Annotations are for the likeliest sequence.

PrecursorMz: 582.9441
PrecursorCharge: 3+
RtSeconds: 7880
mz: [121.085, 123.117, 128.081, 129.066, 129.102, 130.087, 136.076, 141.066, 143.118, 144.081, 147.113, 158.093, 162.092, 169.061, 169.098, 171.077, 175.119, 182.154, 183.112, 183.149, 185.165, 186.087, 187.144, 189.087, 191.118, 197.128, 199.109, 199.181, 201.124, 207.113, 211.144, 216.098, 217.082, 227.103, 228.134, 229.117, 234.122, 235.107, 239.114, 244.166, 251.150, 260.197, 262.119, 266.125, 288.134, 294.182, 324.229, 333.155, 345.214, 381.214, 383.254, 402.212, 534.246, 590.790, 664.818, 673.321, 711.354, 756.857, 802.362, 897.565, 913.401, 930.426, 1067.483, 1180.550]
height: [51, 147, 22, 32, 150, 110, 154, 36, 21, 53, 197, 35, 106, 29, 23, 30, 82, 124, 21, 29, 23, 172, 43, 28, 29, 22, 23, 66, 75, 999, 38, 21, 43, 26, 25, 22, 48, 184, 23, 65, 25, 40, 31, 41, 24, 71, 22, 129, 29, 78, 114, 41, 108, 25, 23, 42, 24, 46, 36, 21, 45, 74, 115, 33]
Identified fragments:
ion	m/z
y(1)-H2O	129.102
y(1)-NH3	130.087
imm Y	136.076
y(1)	147.113
AN-CO internal	158.093
AN internal	186.087
ES-CO internal	189.087
a(2)	207.113
ES internal	217.082
NF-CO internal	234.122
b(2)	235.107
LH internal	251.150
NF internal	262.119
HQ internal	266.125
b(3)-H2O	288.134
y(2)	294.182
FAN internal	333.155
y(3)	381.214
y(8) 2+	534.246
y(9) 2+	590.790
y(5)	673.321
y(12) 2+	756.857
y(6)	802.362
y(7)-NH3	913.401
y(7)	930.426
y(8)	1067.483
y(9)	1180.550
Assignment: SFANFLHQEYESFK
P(correct): 99%
PTMs: none
Formula: C82H111N19O24
Calculated mass: 1745.8049 Da
Precursor mass error: +3.2 ppm
Explained intensity: 65%
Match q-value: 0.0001
Protein: Conserved Edge Expressed protein (cee-1, Q19824)
Organism: Caenorhabditis elegans
Precursor neutral mass: 1745.810 Da
Residues the ladder does not order: S1-F2, A3-F5, Y10-E11

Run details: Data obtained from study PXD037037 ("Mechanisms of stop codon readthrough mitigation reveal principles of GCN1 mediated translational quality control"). Organisms in this study: Caenorhabditis elegans and Homo sapiens. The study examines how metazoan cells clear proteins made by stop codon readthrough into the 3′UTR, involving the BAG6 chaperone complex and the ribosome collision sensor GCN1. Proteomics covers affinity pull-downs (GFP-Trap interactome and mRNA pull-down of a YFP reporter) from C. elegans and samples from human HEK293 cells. The proteins underwent trypsin digestion. Run on Q Exactive HF, fragmented with HCD.